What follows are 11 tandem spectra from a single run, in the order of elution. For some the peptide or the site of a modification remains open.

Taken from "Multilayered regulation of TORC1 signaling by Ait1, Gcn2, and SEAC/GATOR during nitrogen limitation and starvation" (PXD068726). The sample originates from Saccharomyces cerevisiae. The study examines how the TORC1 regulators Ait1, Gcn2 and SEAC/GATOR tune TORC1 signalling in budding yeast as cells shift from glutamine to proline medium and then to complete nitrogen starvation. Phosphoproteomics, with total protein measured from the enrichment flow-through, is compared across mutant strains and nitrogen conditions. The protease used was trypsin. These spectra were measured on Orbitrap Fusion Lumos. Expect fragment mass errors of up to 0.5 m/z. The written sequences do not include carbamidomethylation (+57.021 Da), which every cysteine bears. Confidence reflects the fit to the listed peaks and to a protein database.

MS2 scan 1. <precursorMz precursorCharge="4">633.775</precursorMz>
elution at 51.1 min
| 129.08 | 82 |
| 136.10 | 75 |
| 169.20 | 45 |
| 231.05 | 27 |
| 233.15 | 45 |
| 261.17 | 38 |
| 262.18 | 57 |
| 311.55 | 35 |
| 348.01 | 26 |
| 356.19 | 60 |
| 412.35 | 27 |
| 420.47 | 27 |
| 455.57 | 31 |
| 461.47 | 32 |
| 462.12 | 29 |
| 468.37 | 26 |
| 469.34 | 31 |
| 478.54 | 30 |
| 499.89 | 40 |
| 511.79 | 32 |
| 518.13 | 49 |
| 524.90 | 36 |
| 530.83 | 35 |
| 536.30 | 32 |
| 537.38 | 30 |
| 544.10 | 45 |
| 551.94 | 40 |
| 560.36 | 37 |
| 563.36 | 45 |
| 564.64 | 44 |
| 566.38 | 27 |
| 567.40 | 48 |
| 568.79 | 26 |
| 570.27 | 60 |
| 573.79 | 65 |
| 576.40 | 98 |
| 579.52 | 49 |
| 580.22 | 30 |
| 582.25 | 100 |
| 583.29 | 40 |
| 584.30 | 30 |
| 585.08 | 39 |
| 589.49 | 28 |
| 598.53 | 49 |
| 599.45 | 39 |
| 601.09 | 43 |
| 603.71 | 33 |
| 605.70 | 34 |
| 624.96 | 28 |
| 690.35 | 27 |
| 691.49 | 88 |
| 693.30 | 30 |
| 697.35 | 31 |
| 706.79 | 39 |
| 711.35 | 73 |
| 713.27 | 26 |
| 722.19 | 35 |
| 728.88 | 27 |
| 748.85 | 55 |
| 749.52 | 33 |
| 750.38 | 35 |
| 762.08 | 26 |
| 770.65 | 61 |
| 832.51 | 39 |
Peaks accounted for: y2+ (261.17), y5+ (582.25), y4-NH3+ (468.37), y6-NH3+ (693.30), b4-H3PO4+ (412.35), b6-H3PO4++ (348.01), y10++ or b9++ (576.40), y12++ or b11++ (691.49), b12++ or y13++ (748.85), y5+ M+1 (583.29)
Peptide call: KT[Phospho]LSDS[Phospho]DEDDDDVVKKPSHNK - 45% or KTLS[Phospho]DS[Phospho]DEDDDDVVKKPSHNK - 45% or KT[Phospho]LS[Phospho]DSDEDDDDVVKKPSHNK - 10%
Localization is not certain.

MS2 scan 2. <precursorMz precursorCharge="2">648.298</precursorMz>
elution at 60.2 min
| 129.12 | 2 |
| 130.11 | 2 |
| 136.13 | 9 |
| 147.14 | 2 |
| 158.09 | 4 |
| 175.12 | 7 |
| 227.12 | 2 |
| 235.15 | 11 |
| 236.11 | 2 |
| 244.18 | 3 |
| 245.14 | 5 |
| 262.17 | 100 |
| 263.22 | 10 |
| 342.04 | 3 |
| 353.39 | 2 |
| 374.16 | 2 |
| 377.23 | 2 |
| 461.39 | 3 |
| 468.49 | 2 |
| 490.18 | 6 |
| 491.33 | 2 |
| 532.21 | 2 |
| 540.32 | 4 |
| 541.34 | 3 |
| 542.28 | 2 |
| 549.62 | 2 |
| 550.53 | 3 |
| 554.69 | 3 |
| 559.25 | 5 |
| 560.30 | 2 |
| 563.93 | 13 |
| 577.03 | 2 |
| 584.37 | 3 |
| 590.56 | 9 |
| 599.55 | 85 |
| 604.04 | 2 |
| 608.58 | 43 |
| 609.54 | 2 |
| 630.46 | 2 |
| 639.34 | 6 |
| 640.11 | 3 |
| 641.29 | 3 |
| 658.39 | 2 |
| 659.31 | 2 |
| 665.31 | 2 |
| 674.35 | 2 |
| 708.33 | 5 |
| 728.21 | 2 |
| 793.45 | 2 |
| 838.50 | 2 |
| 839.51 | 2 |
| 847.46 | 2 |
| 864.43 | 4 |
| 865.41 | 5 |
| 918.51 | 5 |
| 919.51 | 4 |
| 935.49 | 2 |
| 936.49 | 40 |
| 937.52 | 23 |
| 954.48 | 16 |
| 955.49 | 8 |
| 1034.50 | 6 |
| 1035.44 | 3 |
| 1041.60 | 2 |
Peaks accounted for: y1+ (175.12), y2+ (262.17), y3+ (377.23), y4+ (540.32), b2+ (263.22), b4+ (490.18), b8+ (1034.50), y1-NH3+ (158.09), y2-H2O+ (244.18), y6-H3PO4+ (708.33), y7-H3PO4+ (864.43), y8-H3PO4+ (935.49), b5-H3PO4+ (559.25), b6-H3PO4+ (658.39), b8-H3PO4+ (936.49), a2+ (235.15), prec-H3PO4++ (599.55), imm(Y) (136.13), b4+ M+1 (491.33), b5-H3PO4+ M+1 (560.30), b8-H3PO4+ M+1 (937.52), b8+ M+1 (1035.44)
Peptide call: VYARS[Phospho]VYDSR - 98%
Modified residues: phosphorylation on S5
Stretches of unproven order: V1-Y2, A3-R4, S5-V6

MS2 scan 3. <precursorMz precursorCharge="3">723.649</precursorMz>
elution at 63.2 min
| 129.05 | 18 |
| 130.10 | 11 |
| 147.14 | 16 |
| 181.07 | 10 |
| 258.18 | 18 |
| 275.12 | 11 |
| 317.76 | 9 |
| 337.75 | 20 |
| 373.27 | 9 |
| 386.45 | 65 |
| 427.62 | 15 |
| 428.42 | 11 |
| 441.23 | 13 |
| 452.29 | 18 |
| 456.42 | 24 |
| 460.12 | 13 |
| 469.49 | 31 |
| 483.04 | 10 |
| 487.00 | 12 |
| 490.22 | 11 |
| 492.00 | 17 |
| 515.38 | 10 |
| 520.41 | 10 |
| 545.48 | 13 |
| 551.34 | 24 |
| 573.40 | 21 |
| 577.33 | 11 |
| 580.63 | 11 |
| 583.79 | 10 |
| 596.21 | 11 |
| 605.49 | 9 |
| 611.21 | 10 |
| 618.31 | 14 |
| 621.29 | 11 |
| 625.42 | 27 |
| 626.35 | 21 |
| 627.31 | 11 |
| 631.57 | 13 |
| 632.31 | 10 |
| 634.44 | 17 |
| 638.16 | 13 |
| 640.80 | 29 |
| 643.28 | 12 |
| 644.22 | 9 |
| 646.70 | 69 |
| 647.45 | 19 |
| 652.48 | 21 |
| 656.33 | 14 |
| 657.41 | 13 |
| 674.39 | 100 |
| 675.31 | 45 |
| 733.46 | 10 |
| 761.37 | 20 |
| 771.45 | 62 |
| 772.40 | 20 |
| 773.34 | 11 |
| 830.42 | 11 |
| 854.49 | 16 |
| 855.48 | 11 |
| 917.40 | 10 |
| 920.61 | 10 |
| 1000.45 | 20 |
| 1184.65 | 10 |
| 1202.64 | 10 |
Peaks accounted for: y1+ (147.14), y2+ (275.12), y4+ (490.22), y5+ (577.33), y7+ (771.45), y7++ (386.45), y11++ (621.29), b2+ (258.18), b3+ (373.27), b5+ (573.40), b7+ (761.37), y8-H3PO4+ (854.49), b8-H3PO4+ (830.42), a7+ (733.46), b6++ or y6++ (337.75), b6-H2O+ or y6-H2O+ (656.33), y6+ or b6+ (674.39), y7+ M+1 (772.40)
Peptide call: TRDSITSS[Phospho]STTT[Phospho]PPSSQQK - 30% or TRDSITSSS[Phospho]TTT[Phospho]PPSSQQK - 20% or TRDSITSSST[Phospho]TT[Phospho]PPSSQQK - 15% or TRDSIT[Phospho]SSSTTT[Phospho]PPSSQQK - 10%
Localization is not certain.

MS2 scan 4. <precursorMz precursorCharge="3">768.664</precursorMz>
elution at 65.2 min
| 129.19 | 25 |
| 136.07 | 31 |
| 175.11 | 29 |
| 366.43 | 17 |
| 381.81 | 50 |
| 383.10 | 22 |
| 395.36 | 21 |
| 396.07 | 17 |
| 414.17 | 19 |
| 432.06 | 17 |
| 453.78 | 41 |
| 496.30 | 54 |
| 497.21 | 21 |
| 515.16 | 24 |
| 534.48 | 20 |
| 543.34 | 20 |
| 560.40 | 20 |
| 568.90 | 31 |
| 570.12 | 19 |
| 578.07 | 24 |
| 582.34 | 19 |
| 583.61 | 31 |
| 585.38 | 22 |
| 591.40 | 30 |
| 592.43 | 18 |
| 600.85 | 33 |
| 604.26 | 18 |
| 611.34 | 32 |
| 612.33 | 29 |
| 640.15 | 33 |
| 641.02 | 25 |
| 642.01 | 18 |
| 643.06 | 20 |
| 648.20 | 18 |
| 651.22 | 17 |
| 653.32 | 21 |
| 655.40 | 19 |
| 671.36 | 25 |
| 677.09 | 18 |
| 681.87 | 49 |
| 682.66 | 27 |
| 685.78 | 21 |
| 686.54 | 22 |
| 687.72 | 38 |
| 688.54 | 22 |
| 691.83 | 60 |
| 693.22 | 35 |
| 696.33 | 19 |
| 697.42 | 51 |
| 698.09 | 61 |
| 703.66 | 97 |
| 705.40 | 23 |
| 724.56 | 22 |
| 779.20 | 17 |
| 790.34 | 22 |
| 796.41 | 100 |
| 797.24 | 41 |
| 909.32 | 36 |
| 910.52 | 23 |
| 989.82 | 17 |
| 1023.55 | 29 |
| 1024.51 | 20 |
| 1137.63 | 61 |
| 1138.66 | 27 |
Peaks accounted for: y1+ (175.11), y3+ (383.10), y4+ (496.30), y5+ (611.34), y7+ (796.41), y8+ (909.32), y9+ (1023.55), y10+ (1137.63), y11++ (651.22), b11++ (698.09), y10-H2O++ (560.40), b4-H2O+ (414.17), b8-H3PO4++ (453.78), a1+ (129.19), imm(Y) (136.07), y4+ M+1 (497.21), y7+ M+1 (797.24), y8+ M+1 (910.52), y9+ M+1 (1024.51), y10+ M+1 (1138.66)
Peptide call: RTSST[Phospho]SS[Phospho]HYNNINADLHAR - 25% or RTSS[Phospho]TSS[Phospho]HYNNINADLHAR - 15% or RTS[Phospho]STSS[Phospho]HYNNINADLHAR - 10% or RTSSTS[Phospho]S[Phospho]HYNNINADLHAR - 10%
Localization is not certain.

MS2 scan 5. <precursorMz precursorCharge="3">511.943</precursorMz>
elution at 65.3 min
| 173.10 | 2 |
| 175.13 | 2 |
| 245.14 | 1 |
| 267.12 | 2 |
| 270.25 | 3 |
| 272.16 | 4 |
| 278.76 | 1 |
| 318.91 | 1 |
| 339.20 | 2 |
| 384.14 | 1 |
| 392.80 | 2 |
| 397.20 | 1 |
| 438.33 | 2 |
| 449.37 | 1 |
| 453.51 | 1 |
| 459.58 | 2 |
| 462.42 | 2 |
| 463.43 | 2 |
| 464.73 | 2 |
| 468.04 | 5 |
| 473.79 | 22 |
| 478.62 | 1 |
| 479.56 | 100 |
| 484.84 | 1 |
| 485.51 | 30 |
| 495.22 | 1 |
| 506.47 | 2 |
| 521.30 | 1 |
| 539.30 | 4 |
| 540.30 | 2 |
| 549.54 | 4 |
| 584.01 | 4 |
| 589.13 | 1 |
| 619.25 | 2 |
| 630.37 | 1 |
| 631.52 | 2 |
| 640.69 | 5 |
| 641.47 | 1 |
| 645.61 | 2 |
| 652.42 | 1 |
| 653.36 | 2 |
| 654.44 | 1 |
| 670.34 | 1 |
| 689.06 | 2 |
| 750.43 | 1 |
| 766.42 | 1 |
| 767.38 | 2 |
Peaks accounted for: y1+ (175.13), y2+ (272.16), y4+ (485.51), y10++ (549.54), y7-NH3+ (767.38), y11-H3PO4++ (584.01), y12-H3PO4++ (640.69), b3-H3PO4+ (339.20), b4-H3PO4+ (438.33), prec-H3PO4+++ (479.56)
Peptide call: RLS[Phospho]VTLNNAGRPR - 85% or RLSVT[Phospho]LNNAGRPR - 10%
Localization is not certain.
Modified residues: phosphorylation on S3
Stretches of unproven order: R1-S3, V4-A9, G10-R11

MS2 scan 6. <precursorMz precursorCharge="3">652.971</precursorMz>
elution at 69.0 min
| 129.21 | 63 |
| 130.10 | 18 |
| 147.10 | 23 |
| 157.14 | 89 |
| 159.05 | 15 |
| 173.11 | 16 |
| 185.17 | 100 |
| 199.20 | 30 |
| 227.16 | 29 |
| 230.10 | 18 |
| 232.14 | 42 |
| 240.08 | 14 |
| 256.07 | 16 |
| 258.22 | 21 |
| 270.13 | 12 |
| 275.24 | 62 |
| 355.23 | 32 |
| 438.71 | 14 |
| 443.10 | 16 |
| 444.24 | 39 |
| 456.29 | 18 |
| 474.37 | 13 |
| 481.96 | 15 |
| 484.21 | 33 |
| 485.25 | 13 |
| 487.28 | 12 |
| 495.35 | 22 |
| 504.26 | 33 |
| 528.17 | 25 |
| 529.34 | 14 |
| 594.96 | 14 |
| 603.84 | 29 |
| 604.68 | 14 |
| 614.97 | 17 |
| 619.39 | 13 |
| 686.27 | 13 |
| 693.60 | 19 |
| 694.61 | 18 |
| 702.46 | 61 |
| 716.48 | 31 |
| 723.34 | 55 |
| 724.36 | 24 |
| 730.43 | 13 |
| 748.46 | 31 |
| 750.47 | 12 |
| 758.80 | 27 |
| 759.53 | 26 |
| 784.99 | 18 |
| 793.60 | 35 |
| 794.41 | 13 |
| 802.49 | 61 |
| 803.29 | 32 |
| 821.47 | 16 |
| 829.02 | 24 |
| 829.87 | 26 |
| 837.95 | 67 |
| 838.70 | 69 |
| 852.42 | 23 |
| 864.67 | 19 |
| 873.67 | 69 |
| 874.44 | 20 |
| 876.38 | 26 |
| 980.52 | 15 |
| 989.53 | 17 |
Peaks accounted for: y1+ (147.10), y2+ (275.24), y4+ (504.26), y5+ (619.39), y6+ (748.46), y7+ (876.38), y7++ (438.71), y8+ (989.53), y8++ (495.35), b2+ (185.17), b3+ (256.07), b5+ (456.29), y2-NH3+ (258.22), y4-NH3+ (487.28), y12-H3PO4++ (702.46), y14-H3PO4++ (802.49), y15-H3PO4++ (837.95), y16-H3PO4++ (873.67), a2+ (157.14)
Peptide call: IAASLS[Phospho]DDDLKEDNDKK - 98%
Modified residues: phosphorylation on S6
Stretches of unproven order: I1-A2, S4-L5, S6-D9, N14-D15

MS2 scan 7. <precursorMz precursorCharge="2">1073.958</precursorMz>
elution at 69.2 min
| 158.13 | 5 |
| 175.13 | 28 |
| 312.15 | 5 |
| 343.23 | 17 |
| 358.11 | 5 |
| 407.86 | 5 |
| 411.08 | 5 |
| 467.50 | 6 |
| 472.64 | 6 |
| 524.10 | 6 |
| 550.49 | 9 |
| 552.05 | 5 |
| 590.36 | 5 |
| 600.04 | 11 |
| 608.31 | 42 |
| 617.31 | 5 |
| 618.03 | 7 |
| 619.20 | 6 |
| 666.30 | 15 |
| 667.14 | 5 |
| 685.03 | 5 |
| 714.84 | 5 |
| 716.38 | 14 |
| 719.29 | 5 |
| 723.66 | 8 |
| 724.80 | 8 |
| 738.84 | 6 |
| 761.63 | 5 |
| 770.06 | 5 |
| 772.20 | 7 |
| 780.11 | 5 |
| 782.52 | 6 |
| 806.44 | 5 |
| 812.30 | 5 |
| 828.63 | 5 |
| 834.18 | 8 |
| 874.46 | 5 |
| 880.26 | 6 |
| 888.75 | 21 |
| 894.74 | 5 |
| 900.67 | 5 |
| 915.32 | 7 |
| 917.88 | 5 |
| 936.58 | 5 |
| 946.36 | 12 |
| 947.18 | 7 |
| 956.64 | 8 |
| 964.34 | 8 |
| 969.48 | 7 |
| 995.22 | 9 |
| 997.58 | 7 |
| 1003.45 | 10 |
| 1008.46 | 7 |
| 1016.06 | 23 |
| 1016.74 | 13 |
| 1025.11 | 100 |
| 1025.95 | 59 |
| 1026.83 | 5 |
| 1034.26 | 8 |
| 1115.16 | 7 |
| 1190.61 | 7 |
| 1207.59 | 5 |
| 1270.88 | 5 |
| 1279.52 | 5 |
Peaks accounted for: y1+ (175.13), y12++ (714.84), y17++ (995.22), b7+ (719.29), b8+ (834.18), b11+ (1190.61), y1-NH3+ (158.13), y9-H3PO4+ (946.36), y11-H3PO4++ (608.31), y13-H3PO4++ (723.66), y16-H3PO4++ (888.75), b4-H2O+ (343.23), b14-H3PO4++ (716.38), prec-H3PO4++ (1025.11)
Peptide call: ASDSQDDDIRSAST[Phospho]TNLDR - 40% or ASDSQDDDIRS[Phospho]ASTTNLDR - 20% or ASDSQDDDIRSASTT[Phospho]NLDR - 20% or ASDSQDDDIRSAS[Phospho]TTNLDR - 15%
Localization is not certain.

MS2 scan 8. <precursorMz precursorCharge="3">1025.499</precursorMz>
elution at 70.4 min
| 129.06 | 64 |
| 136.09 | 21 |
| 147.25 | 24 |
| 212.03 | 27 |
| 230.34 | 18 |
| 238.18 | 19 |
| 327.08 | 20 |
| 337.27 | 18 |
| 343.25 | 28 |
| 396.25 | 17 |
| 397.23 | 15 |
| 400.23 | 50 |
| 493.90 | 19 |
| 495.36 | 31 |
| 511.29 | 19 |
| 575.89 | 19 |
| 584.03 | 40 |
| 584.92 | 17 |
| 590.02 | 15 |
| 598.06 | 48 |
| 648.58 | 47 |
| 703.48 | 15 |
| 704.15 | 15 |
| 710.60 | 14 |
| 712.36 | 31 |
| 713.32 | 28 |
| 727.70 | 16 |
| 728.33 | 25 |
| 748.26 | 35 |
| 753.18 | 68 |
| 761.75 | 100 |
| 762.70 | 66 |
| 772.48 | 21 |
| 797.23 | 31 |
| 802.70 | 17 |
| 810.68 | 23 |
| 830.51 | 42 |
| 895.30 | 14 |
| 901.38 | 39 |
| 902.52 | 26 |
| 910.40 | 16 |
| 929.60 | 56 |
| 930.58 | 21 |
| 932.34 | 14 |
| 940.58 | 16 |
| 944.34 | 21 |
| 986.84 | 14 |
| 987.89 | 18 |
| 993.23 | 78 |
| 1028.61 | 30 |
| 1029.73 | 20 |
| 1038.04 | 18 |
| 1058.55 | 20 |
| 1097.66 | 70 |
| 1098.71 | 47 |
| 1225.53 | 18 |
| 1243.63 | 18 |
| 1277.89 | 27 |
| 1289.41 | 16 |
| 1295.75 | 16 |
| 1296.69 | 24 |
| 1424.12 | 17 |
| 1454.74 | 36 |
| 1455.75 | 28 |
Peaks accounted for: y1+ (147.25), y3+ (343.25), y4+ (400.23), y7+ (772.48), y10+ (1058.55), y12+ (1243.63), y14+ (1454.74), y14++ (727.70), y18++ (940.58), b2++ (136.09), b7+ (830.51), b8+ (929.60), b9+ (1028.61), y5-H2O+ (511.29), y12-H2O+ (1225.53), b10-H3PO4+ (1097.66), b11-H3PO4++ (598.06), b12-H3PO4+ (1295.75), b12-H3PO4++ (648.58), b13-H3PO4++ (712.36), b15-H3PO4++ (810.68), b24-H3PO4++ (1289.41), a1+ or y1-H2O+ (129.06), b13++ or b14-H3PO4++ (761.75), prec-H3PO4+++ (993.23), b8+ M+1 (930.58), b9+ M+1 (1029.73), b10-H3PO4+ M+1 (1098.71), y14+ M+1 (1455.75)
Peptide call: RNTTQTQVVS[Phospho]PTKVPNANNGDENEGPVK - 98%
Modified residues: phosphorylation on S10
Stretches of unproven order: R1-N2, T3-Q7, P11-V14, P15-N16, A17-N18, N19-D21, E22-E24, P26-V27

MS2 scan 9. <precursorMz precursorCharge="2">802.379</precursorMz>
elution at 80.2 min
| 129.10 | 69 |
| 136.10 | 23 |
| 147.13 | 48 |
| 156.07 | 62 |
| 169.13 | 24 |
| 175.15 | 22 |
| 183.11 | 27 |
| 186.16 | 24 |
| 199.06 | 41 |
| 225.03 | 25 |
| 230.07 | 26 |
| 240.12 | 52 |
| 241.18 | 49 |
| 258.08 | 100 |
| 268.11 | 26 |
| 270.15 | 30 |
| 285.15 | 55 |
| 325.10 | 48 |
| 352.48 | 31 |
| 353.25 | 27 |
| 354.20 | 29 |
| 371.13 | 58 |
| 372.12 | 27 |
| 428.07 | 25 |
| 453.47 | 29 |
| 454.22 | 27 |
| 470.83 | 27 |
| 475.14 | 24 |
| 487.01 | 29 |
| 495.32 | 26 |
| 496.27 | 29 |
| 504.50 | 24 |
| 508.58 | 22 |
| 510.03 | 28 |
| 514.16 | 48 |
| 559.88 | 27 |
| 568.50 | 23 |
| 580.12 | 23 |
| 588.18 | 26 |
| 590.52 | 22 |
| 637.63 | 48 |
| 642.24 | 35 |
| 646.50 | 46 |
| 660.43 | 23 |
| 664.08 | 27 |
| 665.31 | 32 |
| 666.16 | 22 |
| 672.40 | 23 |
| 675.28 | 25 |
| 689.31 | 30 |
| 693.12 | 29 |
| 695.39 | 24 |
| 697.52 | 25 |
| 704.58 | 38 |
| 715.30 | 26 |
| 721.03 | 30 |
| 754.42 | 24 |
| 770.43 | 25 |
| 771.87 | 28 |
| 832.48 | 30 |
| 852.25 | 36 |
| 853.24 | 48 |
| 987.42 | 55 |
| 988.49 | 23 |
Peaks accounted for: y1+ (156.07), y2+ (285.15), y4+ (514.16), y5+ (642.24), y7+ (852.25), b2+ (258.08), b3+ (371.13), b11++ (660.43), b2-H2O+ (240.12), b3-NH3+ (354.20), a2+ (230.07)
Peptide call: EQLIST[Phospho]PIKDNEH - 80% or EQLIS[Phospho]TPIKDNEH - 15%
Localization is not certain.

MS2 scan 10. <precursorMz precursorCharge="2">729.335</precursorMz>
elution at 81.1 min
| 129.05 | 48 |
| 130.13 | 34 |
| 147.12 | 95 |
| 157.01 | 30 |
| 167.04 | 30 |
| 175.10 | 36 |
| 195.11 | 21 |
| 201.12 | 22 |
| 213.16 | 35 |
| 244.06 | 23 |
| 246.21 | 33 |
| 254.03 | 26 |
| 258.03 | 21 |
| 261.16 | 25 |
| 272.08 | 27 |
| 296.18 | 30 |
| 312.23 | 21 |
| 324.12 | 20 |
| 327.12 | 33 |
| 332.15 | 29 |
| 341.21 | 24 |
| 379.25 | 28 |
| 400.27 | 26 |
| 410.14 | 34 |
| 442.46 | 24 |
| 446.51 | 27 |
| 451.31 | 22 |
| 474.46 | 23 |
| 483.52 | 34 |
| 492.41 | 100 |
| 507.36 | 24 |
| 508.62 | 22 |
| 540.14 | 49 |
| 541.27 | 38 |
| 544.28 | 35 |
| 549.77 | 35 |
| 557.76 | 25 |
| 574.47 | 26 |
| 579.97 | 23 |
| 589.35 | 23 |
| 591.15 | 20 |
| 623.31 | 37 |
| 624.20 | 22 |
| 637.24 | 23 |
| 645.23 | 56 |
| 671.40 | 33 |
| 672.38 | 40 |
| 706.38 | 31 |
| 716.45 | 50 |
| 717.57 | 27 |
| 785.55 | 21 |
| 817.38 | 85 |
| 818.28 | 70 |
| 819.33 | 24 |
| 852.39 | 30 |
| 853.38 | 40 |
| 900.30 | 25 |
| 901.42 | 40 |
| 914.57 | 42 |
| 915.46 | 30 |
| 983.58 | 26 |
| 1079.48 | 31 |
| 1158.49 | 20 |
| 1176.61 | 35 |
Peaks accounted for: y2+ (246.21), y6+ (645.23), y7+ (716.45), y8+ (817.38), y9+ (914.57), b2+ (175.10), y1-H2O+ (129.05), y3-H2O+ (341.21), y10-H3PO4+ (983.58), y10-H3PO4++ (492.41), y11-H3PO4++ (549.77), b2-H2O+ (157.01), b3-H2O+ (244.06), b6-H2O+ (623.31), y1+ or a2+ (147.12), y5+ or b5+ (544.28), y7+ M+1 (717.57), y9+ M+1 (915.46)
Peptide call: SSSDS[Phospho]PTATANLVK - 85% or SSS[Phospho]DSPTATANLVK - 5%
Localization is not certain.
Modified residues: phosphorylation on S5
Stretches of unproven order: S3-S5, T9-L12, V13-K14

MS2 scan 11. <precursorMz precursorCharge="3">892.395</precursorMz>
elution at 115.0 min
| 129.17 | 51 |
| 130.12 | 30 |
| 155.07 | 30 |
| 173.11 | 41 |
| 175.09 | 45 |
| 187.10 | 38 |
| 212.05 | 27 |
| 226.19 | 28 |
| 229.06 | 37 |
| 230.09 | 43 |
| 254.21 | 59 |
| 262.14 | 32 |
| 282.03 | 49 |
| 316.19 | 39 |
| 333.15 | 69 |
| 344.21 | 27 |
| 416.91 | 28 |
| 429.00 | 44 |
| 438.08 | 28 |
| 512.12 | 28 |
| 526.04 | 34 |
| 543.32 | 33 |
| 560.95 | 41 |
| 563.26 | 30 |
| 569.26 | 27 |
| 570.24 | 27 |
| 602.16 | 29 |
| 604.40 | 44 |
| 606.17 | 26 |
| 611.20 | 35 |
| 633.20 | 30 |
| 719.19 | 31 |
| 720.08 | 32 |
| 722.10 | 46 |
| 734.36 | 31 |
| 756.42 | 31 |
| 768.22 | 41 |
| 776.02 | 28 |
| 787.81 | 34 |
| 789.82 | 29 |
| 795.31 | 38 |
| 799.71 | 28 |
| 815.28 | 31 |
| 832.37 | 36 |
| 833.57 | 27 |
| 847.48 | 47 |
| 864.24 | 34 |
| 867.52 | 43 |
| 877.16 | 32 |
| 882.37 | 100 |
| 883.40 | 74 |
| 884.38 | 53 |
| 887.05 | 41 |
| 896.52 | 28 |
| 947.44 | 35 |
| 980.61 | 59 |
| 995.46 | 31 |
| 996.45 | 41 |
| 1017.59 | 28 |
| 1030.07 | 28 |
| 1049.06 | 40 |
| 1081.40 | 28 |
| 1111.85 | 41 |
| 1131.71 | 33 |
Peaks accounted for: y1+ (175.09), y2+ (262.14), y5+ (563.26), y7+ (795.31), y8+ (882.37), y9+ (995.46), b5-H3PO4+ (438.08)
Peptide call: LGT[Phospho]PSEDTVSAAATANNISTMGDESR - 55% or LGTPSEDTVSAAAT[Phospho]ANNISTMGDESR - 10% or LGTPSEDTVS[Phospho]AAATANNISTMGDESR - 10% or LGTPSEDT[Phospho]VSAAATANNISTMGDESR - 5%
Localization is not certain.